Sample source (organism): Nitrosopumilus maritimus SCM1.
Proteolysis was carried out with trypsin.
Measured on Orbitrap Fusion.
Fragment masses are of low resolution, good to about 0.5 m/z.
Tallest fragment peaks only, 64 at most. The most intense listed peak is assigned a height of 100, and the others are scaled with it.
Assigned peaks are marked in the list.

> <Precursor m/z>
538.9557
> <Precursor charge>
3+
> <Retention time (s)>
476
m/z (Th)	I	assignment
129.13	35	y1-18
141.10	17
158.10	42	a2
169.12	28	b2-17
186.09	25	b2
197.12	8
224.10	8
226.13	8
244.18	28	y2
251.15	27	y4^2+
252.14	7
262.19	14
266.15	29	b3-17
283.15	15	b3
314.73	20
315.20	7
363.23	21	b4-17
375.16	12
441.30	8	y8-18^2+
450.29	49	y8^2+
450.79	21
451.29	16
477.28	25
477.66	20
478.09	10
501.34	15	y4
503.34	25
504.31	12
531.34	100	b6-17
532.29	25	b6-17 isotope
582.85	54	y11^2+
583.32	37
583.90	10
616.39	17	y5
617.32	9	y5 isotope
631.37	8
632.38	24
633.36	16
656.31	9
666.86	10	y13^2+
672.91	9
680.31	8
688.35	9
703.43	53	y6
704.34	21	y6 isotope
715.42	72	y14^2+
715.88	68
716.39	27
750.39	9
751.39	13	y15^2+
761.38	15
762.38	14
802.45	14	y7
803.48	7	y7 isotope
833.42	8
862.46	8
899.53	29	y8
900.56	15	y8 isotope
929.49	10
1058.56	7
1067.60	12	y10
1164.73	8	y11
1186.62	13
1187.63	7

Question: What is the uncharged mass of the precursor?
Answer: The expression (m/z − 1.00728) × 3 evaluates to 1613.845 Da.

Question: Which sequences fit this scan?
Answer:
* NAPPAPPAPVSDEKPK [99%]

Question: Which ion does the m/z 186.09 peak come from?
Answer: The annotation at m/z 186.09 is b2, which stands for the first 2 residues (NA), charge 1+.

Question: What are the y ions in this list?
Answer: y2, y4, y5, y6, y7, y8, y10, y11, y13, y14 and y15.